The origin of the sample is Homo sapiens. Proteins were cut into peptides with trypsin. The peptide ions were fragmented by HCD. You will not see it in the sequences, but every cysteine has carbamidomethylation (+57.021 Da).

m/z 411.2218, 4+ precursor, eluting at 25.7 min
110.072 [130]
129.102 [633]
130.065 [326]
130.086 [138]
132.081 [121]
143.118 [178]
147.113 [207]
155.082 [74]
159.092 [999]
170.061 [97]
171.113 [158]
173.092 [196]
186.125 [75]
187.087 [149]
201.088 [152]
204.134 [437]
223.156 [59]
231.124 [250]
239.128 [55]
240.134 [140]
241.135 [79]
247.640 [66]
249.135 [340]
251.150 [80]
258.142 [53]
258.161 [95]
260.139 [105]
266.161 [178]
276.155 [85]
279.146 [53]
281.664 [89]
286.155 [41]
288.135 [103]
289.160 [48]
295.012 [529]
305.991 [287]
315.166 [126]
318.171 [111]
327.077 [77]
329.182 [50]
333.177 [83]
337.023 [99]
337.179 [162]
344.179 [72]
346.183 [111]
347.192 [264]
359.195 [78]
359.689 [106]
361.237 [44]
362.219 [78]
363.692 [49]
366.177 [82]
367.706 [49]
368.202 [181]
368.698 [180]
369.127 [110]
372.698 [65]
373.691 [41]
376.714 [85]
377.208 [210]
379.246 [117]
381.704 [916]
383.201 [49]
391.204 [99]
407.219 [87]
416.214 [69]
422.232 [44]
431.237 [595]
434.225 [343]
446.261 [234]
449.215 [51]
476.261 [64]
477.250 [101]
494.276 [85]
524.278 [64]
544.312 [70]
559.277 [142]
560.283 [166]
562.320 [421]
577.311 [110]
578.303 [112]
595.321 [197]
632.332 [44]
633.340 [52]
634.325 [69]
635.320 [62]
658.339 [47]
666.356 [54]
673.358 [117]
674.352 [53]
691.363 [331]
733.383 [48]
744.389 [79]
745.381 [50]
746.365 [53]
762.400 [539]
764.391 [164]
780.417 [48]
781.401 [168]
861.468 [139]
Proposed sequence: KHIN(+0.98)TWVAEKTEGK
Probability correct: 0.99
Molecular formula: C73H116N20O23
Mass error: +3.6 ppm
Protein: Serpin B6 (SERPINB6, P35237)
Residues: 132-145
Taxon: Homo sapiens
Observed mass: 1640.858 Da
Residues whose order the peaks leave open: K1-H2
Assigned peaks:
147.113 y1
204.134 y2
333.177 y3
434.225 y4
562.320 y5
281.664 y5++
691.363 y6
346.183 y6++
231.124 y6+++
762.400 y7
381.704 y7++
861.468 y8
431.237 y8++
524.278 y9++
266.161 b2
379.246 b3
494.276 b4
247.640 b4++
595.321 b5
781.401 b6
391.204 b6++
476.261 b8++
129.102 y1-H2O
130.086 y1-NH3
186.125 y2-H2O
315.166 y3-H2O
416.214 y4-H2O
544.312 y5-H2O
673.358 y6-H2O
337.179 y6-H2O++
744.389 y7-H2O
745.381 y7-NH3
372.698 y7-H2O++
422.232 y8-H2O++
249.135 b2-NH3
361.237 b3-H2O
362.219 b3-NH3
477.250 b4-NH3
239.128 b4-NH3++
577.311 b5-H2O
289.160 b5-H2O++
143.118 VA-CO internal
171.113 VA internal
173.092 AE-CO internal
201.088 AE internal
223.156 HI-CO internal
251.150 HI internal
258.161 WV-CO internal
260.139 TW-CO internal
286.155 WV internal
288.135 TW internal
329.182 AEK internal
359.195 EKT internal
366.177 HIN(+0.98) internal
110.072 immonium H
159.092 immonium W